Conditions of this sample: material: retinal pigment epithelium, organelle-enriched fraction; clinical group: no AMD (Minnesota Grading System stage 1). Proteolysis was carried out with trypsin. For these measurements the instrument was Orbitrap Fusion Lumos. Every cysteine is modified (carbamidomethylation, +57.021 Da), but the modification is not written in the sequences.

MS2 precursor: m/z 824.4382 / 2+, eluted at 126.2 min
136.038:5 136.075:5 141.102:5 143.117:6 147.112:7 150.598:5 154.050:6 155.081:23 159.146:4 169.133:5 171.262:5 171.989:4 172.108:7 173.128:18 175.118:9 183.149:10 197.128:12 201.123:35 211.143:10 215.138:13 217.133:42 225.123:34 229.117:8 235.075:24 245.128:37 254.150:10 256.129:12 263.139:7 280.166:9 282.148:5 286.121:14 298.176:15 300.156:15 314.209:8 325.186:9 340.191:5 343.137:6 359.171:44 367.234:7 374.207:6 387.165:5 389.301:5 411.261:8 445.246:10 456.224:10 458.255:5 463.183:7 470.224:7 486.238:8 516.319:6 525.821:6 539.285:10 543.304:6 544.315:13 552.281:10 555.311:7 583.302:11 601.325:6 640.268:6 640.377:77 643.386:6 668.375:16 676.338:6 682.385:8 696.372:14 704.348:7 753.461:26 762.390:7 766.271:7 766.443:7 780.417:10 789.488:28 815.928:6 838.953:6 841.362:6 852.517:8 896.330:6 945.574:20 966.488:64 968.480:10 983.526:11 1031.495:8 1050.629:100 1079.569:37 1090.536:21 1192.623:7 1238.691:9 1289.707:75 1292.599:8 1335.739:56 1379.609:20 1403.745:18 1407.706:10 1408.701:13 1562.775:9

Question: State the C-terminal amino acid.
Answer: Arginine, written R.

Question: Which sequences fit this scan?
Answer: PFNPLLGETYELVR
Match probability: 0.99

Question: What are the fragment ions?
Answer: immonium Y = 136.08, y1 = 175.12, a2 = 217.13, b2 = 245.13, LGE internal = 300.16, NPL internal = 325.19, b3 = 359.17, b4 = 456.22, y4 = 516.32, b5-NH3 = 552.28, b6 = 682.39, y6 = 780.42, parent-NH3++ = 815.93, y8 = 966.49, y9 = 1079.57, y11 = 1289.71, y12 = 1403.75

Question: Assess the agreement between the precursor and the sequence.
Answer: The m/z calculates to 824.4407, so the error is -3.0 ppm.

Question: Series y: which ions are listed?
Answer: y1, y4, y6, y8, y9, y11 and y12.

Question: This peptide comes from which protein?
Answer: Oxysterol-binding protein-related protein 1 (OSBPL1A, Q9BXW6), residues 624 to 637.

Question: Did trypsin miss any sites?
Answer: Missed sites: 0.